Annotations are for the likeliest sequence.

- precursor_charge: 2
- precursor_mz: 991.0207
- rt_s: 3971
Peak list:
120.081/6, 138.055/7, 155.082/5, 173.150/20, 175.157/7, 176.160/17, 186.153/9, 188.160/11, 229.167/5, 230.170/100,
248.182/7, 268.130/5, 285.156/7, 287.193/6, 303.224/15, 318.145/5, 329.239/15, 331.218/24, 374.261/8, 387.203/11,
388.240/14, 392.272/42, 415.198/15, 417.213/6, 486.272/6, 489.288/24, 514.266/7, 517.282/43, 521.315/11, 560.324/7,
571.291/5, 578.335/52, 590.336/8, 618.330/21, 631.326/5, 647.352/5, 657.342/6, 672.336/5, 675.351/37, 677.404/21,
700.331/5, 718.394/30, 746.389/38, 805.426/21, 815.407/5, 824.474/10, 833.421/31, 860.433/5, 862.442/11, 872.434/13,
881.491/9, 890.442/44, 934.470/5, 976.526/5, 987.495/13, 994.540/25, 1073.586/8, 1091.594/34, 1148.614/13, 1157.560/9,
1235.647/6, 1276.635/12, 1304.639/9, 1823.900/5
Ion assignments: none made
Call: unknown

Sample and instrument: The sample material stems from Mus musculus. Proteins were proteolysed with trypsin. The peptides were measured on Orbitrap Fusion Lumos.